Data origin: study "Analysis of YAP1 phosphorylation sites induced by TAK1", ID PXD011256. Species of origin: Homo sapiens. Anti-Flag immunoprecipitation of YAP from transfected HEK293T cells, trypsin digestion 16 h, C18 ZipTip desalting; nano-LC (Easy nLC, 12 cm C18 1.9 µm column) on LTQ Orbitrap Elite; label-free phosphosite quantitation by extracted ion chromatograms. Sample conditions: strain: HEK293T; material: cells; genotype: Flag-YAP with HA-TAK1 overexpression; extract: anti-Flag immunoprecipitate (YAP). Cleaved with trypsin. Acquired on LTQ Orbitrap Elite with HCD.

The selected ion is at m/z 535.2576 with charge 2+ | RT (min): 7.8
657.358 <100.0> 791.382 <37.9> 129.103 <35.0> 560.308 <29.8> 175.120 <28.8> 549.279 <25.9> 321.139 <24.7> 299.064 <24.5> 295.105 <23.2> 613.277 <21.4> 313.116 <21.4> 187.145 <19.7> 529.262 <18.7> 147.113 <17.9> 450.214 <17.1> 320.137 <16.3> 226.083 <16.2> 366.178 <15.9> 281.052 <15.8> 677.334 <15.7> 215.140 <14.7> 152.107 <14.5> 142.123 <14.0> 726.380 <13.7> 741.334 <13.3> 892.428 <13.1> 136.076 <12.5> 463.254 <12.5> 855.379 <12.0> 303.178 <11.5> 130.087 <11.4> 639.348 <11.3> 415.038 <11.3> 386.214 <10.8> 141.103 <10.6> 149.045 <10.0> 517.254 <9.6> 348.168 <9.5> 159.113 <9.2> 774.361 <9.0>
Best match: LTNQYM[Oxidation]QR [0.90]
Calculated monoisotopic mass: 1068.5022 Da
Precursor mass error: -1.5 ppm
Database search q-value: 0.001
Peak labels: 791.382 y6-CH4SO+, 175.120 y1+, 549.279 y4-CH4SO+, 613.277 y4+, 187.145 a2+, 450.214 y3+, 677.334 y5-CH4SO+, 215.140 b2+, 741.334 y5+, 892.428 y7-CH4SO+, 136.076 imm Y, 855.379 y6+, 303.178 y2+, 386.214 y3-CH4SO+